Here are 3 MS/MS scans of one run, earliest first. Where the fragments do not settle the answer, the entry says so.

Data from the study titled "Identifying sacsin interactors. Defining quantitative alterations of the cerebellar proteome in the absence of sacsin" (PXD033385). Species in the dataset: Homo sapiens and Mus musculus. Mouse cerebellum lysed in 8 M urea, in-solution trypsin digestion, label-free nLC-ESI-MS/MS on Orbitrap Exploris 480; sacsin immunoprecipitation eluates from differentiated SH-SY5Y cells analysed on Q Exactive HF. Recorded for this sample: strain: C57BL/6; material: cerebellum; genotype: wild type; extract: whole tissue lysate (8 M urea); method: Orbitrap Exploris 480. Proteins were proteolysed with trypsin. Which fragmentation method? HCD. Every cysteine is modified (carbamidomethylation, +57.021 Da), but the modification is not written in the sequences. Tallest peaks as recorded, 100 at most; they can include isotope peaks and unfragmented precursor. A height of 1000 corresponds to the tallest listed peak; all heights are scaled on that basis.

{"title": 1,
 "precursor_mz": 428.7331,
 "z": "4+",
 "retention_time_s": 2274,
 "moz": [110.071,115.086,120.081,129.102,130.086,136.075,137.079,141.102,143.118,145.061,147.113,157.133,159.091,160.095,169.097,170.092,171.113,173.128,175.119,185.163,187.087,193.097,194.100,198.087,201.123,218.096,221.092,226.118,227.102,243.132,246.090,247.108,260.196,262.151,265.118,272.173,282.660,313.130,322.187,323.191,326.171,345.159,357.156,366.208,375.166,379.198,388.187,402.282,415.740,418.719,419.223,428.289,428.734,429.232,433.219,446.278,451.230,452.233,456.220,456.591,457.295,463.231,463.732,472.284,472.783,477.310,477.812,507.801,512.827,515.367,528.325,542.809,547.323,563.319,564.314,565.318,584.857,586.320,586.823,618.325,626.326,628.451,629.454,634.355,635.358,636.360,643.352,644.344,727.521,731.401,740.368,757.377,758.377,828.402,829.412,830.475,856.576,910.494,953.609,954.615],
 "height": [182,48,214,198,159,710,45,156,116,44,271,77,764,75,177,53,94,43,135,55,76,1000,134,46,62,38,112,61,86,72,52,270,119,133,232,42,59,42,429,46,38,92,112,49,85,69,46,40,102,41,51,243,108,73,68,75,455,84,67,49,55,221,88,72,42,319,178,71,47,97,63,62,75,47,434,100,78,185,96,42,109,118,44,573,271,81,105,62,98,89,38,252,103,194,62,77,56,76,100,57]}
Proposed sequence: NMVPQQALVIREGEK
Reliability: very likely, 90%
Lower-ranked matches: none found
Residues whose order the peaks leave open: N1-M2, P4-Q6, R11-E14
Peak assignments: 129.102: y1-18; 130.086: y1-17; 147.113: y1; 218.096: a2; 246.090: b2; 345.159: b3; 366.208: y6^2+; 415.740: y7^2+; 428.734: prec^4+; 456.591: y12^3+; 472.284: y8^2+; 472.783: y8^2+ iso1; 507.801: y9^2+; 563.319: y10-17^2+; 618.325: y5; 731.401: y6; 830.475: y7
Probably mixed in: LGSAPEVLLVRK (3+), giving 171.113: b2; 402.282: y3; 515.367: y4; 628.451: y5; 727.521: y6; 953.609: y8

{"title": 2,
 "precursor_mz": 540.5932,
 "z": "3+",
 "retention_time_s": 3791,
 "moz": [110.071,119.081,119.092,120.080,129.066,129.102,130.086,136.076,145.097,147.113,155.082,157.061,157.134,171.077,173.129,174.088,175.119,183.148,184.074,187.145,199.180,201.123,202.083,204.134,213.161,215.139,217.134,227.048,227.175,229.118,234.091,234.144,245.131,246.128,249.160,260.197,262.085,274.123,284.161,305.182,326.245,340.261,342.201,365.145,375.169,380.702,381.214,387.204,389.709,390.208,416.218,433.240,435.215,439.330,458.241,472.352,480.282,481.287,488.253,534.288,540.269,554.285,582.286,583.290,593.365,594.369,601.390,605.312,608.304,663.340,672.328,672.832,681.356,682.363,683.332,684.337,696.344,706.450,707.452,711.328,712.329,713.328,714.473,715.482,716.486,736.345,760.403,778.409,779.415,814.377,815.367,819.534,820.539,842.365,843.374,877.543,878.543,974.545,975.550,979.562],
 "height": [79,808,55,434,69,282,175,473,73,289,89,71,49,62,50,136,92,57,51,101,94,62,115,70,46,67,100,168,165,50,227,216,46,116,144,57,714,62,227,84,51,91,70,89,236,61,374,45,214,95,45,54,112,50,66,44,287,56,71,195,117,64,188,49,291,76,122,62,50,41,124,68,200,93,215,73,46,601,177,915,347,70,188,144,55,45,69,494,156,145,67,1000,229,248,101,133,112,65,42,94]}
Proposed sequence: RFMFEMPFTQTGK
Reliability: near certain, 99%
Lower-ranked matches: none found
Residues whose order the peaks leave open: R1-M3
Peak assignments: 120.080: immonium F; 129.102: y1-18; 130.086: y1-17; 147.113: y1; 204.134: y2; 305.182: y3; 380.702: y7-18^2+; 389.709: y7^2+; 390.208: y7^2+ iso1; 416.218: y4-17; 433.240: y4; 435.215: b3; 534.288: y5; 582.286: b4; 583.290: b4 iso1; 663.340: y6-18; 681.356: y6; 682.363: y6 iso1; 683.332: a5; 684.337: a5 iso1; 711.328: b5; 712.329: b5 iso1; 713.328: b5 iso2; 760.403: y7-18; 778.409: y7; 779.415: y7 iso1; 814.377: a6; 842.365: b6; 843.374: b6 iso1

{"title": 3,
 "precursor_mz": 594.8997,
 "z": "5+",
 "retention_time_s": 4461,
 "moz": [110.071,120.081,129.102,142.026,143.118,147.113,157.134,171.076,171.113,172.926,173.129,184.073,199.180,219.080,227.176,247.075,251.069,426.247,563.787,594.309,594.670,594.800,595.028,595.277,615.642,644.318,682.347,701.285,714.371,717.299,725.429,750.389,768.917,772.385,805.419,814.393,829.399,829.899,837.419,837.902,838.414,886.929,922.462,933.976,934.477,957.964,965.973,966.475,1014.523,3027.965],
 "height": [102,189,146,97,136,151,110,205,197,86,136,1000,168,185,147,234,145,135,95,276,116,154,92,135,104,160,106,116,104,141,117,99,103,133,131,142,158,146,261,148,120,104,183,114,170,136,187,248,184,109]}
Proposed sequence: DMANPTALLLSAVMM[Oxidation]LRHMGLFDHAAK
Reliability: long shot, 35%
Lower-ranked matches: DMANPTALLLSAVM[Oxidation]MLRHMGLFDHAAK (long shot, 25%); DMANPTALLLSAVMMLRHM[Oxidation]GLFDHAAK (long shot, 25%)
Peak assignments, assuming the first: 110.071: immonium H; 120.081: immonium F; 129.102: y1-18; 147.113: y1; 219.080: a2; 247.075: b2; 426.247: y4; 563.787: y10^2+; 644.318: y17^3+; 701.285: b7; 814.393: b8; 837.419: y14^2+; 886.929: y15^2+; 922.462: y16^2+; 933.976: y17-64^2+; 934.477: y17-64^2+ iso1; 965.973: y17^2+; 966.475: y17^2+ iso1